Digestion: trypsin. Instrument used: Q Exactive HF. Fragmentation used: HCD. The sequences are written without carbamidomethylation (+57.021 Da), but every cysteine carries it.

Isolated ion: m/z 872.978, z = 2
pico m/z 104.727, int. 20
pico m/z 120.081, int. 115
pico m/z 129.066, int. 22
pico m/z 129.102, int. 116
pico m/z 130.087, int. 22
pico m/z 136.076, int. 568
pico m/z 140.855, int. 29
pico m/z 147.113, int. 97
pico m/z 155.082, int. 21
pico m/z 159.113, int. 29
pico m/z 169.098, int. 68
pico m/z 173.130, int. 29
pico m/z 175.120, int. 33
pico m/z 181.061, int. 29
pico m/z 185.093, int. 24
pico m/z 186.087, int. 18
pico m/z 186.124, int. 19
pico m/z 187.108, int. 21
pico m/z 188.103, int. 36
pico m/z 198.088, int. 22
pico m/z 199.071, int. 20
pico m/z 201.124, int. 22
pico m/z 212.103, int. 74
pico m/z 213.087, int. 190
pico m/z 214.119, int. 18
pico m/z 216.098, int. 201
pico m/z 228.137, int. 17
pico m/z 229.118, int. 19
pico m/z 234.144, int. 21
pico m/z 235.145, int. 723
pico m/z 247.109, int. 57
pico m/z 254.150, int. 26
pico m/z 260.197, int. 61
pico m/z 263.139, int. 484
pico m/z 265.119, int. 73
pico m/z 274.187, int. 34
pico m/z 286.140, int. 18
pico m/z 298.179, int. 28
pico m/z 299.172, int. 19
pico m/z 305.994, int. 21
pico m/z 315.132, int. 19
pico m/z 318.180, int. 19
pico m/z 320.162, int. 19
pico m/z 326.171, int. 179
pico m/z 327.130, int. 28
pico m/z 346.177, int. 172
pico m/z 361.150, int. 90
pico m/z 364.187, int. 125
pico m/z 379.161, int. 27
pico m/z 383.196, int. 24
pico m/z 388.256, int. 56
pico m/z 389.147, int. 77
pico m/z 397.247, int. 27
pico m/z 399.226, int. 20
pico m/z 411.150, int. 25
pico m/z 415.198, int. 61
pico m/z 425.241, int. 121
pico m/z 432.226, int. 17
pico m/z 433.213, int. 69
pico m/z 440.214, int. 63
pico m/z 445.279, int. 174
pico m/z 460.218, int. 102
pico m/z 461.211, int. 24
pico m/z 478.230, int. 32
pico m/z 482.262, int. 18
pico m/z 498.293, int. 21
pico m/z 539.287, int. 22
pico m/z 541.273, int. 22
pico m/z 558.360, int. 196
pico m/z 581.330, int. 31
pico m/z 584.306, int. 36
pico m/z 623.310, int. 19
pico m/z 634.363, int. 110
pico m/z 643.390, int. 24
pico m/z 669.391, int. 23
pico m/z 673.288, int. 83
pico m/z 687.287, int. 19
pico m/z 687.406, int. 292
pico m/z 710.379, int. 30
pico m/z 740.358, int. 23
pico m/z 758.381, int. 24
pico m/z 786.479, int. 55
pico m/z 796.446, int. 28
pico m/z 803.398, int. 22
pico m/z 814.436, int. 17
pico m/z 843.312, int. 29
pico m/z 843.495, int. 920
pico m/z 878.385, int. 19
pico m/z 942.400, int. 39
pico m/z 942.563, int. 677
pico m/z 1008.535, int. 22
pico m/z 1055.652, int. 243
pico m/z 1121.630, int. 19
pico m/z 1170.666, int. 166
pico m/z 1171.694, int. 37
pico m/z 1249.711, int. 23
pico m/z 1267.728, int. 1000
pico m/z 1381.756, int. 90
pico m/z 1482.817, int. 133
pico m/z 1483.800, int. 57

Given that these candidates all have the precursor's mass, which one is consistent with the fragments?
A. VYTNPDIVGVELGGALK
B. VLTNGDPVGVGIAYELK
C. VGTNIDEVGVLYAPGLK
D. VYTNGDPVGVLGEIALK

A

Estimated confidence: near certain
Peaks accounted for:
* 1267.728 = y(13)
* 843.495 = y(9)
* 235.145 = a(2)
* 942.563 = y(10)
* 136.076 = imm Y
* 263.139 = b(2)
* 687.406 = y(7)
* 1055.652 = y(11)
* 216.098 = TN internal
* 558.360 = y(6)
* 213.087 = PD internal
* 326.171 = PDI internal
* 445.279 = y(5)
* 346.177 = b(3)-H2O
* 1170.666 = y(12)
* 1482.817 = y(15)
* 364.187 = b(3)
* 425.241 = PDIV internal
* 129.102 = y(1)-H2O
* 634.363 = y(13)++
* 460.218 = b(4)-H2O
* 147.113 = y(1)
* 361.150 = YTN-H2O internal
* 1381.756 = y(14)
* 673.288 = b(6)-NH3
* 212.103 = NP internal
* 265.119 = YT internal
* 440.214 = NPDI internal
* 260.197 = y(2)
* 247.109 = YT-H2O internal
* 388.256 = y(4)
* 786.479 = y(8)
* 188.103 = TN-CO internal
* 478.230 = b(4)
* 581.330 = PDIVGV internal
* 327.130 = NPD internal
* 379.161 = YTN internal
* 185.093 = PD-CO internal
* 669.391 = y(7)-H2O
* 1249.711 = y(13)-H2O
* 198.088 = TN-H2O internal
* 129.066 = GA internal
* 803.398 = b(7)
* 130.087 = y(1)-NH3
* 201.124 = DI-CO internal
* 399.226 = GVEL internal
* 229.118 = DI internal
* 299.172 = LGGA internal
* 186.087 = GGA internal
* 482.262 = PDIVG internal
* 286.140 = GVE internal
* 228.137 = LGG internal
* 814.436 = y(16)-H2O++